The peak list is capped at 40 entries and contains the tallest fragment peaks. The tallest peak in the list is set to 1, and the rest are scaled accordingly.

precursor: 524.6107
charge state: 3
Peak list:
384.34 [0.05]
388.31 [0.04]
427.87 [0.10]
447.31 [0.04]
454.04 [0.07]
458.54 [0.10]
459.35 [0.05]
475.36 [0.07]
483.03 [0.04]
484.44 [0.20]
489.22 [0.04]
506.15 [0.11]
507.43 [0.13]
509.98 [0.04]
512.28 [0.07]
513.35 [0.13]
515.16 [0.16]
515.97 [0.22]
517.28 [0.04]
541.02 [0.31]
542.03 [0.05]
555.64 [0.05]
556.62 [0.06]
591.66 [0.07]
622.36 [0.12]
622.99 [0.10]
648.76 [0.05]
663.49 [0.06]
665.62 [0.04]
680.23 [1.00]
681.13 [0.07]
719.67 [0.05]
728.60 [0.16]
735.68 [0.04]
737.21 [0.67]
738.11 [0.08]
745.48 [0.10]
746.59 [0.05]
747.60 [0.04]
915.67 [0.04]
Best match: VNDYLLSVLQDHR
Reliability: 0.99
Monoisotopic mass: 1570.8104 Da | Mass error: -0.1 ppm | Neutral mass: 1570.810 Da | Order not fixed by the main ion series: V8-R13
Explained peaks: {"384.34": "y6^2+", "427.87": "y7^2+", "484.44": "y8^2+", "541.02": "y9^2+", "622.36": "y10^2+", "680.23": "y11^2+", "737.21": "y12^2+"}

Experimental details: The biological source of the sample is Selaginella moellendorffii. Sample details: run type: fraction series; material: green tissue; extract: native protein extract, size exclusion chromatography; fraction: SEC fraction 04. The sample was digested using trypsin. The instrument was Orbitrap Fusion Lumos. Fragments were measured at unit resolution, so match them within 0.5 m/z.